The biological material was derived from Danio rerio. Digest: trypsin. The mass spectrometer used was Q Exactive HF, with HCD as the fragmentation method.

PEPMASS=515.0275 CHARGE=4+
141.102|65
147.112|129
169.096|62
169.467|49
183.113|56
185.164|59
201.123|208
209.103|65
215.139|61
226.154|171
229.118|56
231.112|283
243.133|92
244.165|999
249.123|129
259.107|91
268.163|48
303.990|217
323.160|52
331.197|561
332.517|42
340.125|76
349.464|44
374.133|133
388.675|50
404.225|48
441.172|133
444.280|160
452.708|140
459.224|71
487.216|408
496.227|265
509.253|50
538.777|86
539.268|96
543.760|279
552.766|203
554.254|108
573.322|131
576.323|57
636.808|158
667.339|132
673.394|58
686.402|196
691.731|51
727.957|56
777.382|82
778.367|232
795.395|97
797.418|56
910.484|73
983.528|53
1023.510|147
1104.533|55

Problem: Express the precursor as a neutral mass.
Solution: 2056.081 Da. Working: subtract the proton mass 1.00728 from the m/z, then multiply by 4.

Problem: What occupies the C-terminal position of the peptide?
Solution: K, lysine.

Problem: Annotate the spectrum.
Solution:
y_1: 147.112
y_3: 331.197
y_4: 444.280
y_5: 573.322
y_6: 686.402
b_2: 209.103
b_6(2+): 323.160
b_7(2+): 388.675
b_8(2+): 452.708
b_9(2+): 496.227
b_10: 1104.533
b_10(2+): 552.766
b_12(2+): 636.808
b_9-18(2+): 487.216
b_10-18(2+): 543.760
internal-PAV: 268.163

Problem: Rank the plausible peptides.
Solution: HAIDAHMQSIPAVLEIPSK (probable)

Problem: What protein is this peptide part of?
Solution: V-type proton ATPase subunit F (atp6v1f, Q6DRK0), residues 76 to 94.